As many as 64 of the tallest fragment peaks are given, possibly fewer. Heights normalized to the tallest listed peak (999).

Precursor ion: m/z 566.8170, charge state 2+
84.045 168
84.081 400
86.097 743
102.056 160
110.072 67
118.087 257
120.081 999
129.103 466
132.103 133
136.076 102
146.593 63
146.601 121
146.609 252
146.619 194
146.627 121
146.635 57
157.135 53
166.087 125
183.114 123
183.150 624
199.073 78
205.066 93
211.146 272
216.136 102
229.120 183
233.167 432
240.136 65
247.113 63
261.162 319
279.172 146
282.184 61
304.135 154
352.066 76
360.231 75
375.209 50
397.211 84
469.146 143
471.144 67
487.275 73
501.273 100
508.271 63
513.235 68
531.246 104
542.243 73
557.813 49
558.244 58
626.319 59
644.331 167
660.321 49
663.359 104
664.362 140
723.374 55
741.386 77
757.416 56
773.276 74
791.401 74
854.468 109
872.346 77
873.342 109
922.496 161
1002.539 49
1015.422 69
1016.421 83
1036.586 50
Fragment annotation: 84.045 [imm E-H2O], 84.081 [imm K-NH3], 86.097 [imm L/I], 102.056 [imm E], 120.081 [imm F], 132.103 [y1+], 183.150 [a2+], 211.146 [b2+], 261.162 [y2-H2O+], 279.172 [y2+], 282.184 [b3+], 397.211 [b4+], 501.273 [b9++], 557.813 [precursor-H2O++], 723.374 [b7-H2O+], 741.386 [b7+], 854.468 [b8+], 922.496 [y8+]
Best match: PLADSKEIFL, high, 99%
PTMs: none | Formula: C53H85N11O16 | Share of listed intensity explained: 47% | Taxon: Homo sapiens | Neutral mass: 1131.619 Da | Order taken from the database: P1-L2, S5-E7

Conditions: The sample was sourced from Homo sapiens. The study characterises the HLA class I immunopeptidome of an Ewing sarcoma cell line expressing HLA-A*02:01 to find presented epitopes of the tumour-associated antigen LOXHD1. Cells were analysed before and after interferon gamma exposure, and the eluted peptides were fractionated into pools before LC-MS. Sample details: run type: fraction series; strain: SK-N-MC expressing HLA-A*02:01; material: cells; health: Ewing sarcoma; treatment: interferon gamma; dose: 100 IU/mL; time: 24 h; extract: HLA class I peptides (bb7.2 immunoprecipitation); fraction: 5. These peptides were analyzed without prior protease digestion. Fragmentation by HCD; spectra measured on Orbitrap Fusion.